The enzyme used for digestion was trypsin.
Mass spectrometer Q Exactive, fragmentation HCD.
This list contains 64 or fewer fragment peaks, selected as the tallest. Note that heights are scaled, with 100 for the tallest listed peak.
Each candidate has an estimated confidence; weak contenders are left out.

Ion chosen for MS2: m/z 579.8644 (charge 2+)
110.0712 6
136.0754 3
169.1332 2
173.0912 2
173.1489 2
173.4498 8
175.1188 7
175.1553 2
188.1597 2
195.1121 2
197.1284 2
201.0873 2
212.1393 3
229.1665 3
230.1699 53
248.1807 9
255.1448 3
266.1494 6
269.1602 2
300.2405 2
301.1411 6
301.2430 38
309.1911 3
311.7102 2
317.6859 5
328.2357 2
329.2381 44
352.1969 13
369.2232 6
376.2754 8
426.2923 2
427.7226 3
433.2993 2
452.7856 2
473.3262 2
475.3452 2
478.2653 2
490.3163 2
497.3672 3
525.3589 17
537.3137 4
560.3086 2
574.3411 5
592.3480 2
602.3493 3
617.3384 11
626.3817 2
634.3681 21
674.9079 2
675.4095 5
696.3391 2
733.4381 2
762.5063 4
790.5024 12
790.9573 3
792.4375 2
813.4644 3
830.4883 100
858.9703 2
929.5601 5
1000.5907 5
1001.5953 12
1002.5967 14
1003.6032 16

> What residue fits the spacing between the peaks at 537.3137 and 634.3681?
The two peaks differ by 97.0544; this matches proline (P), residue mass 97.0528.

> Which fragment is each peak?
175.1188 (y1) | 369.2232 (y3) | 537.3137 (y5) | 269.1602 (y5++) | 634.3681 (y6) | 317.6859 (y6++) | 733.4381 (y7) | 830.4883 (y8) | 329.2381 (b1) | 426.2923 (b2) | 525.3589 (b3) | 790.5024 (b6) | 255.1448 (y2-NH3) | 352.1969 (y3-NH3) | 617.3384 (y6-NH3) | 813.4644 (y8-NH3) | 301.2430 (a1) | 497.3672 (a3) | 762.5063 (a6) | 169.1332 (int. PV-CO) | 195.1121 (int. PP) | 197.1284 (int. PV) | 266.1494 (int. PPA) | 230.1699 (tag ion)

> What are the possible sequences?
[TMT6plex]-VPVPPAPPR
Est. probability: 99%